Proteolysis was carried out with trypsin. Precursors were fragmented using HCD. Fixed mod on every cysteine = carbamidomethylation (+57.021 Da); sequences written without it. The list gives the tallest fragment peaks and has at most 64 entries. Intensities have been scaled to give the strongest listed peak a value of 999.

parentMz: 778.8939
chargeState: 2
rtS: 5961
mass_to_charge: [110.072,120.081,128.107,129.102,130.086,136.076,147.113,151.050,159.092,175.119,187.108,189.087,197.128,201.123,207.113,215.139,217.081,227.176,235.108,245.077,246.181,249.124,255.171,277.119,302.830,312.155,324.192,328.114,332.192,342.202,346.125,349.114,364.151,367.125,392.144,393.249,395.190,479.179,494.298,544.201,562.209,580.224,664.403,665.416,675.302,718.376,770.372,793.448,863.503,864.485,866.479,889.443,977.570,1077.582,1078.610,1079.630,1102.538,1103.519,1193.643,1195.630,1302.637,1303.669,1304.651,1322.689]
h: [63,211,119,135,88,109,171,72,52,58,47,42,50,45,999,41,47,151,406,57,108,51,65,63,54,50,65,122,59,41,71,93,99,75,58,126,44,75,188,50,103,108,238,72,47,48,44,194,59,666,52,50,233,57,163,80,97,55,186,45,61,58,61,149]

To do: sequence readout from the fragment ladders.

The precursor, m/z 778.8939 with charge state 2+, has neutral mass 1555.773 Da.

y series read C-terminus first; origin at water plus a proton (19.018):
y1 147.113: +128.095 = K
y2 246.181: +99.068 = V
y3 393.249: +147.068 = F
y4 494.298: +101.049 = T
y6 664.403: +170.105 = tentatively A + V, or G + L/I, order unknown
y7 793.448: +129.045 = a gap consistent with E
y8 864.485: +71.037 = A
y9 977.570: +113.085 = L/I
y10 1078.610: +101.040 = T
y11 1193.643: +115.033 = D
y12 1322.689: +129.046 = E
Intact peptide (MH+) less the final y ion: 234.09 = tentatively A + Y, or F + S, order unknown

Reading from the N-terminal end, the b series starts at a proton (1.007):
b2 235.108: +234.101 = tentatively A + Y, or F + S, or H + P, order unknown
b3 364.151: +129.043 = E
b4 479.179: +115.028 = D
b5 580.224: +101.045 = T

Partial sequence: <gap 234.101>EDTLA<gap 129.045><gap 170.105>TFVK. L stands for leucine or isoleucine, which have the same mass.

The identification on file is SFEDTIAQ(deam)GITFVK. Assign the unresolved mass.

SF accounts for the 234.101 gap (calc. 234.100).
Q(deam) accounts for the 129.045 gap (calc. 129.043).
GI accounts for the 170.105 gap (calc. 170.106).
Peptide mass: 1555.777 Da (calculated).

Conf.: 99%
Peak identities: 147.113 is y1 | 246.181 is y2 | 393.249 is y3 | 494.298 is y4 | 664.403 is y6 | 793.448 is y7 | 864.485 is y8 | 977.570 is y9 | 1078.610 is y10 | 1193.643 is y11 | 1322.689 is y12 | 235.108 is b2 | 364.151 is b3 | 479.179 is b4 | 580.224 is b5 | 129.102 is y1-H2O | 130.086 is y1-NH3 | 562.209 is b5-H2O | 675.302 is b6-H2O | 207.113 is a2 | 189.087 is internal DT-CO | 197.128 is internal TI-H2O | 215.139 is internal TI | 217.081 is internal DT | 245.077 is internal ED | 249.124 is internal TF | 277.119 is internal FE | 328.114 is internal EDT-H2O | 346.125 is internal EDT | 392.144 is internal FED | 120.081 is imm(F)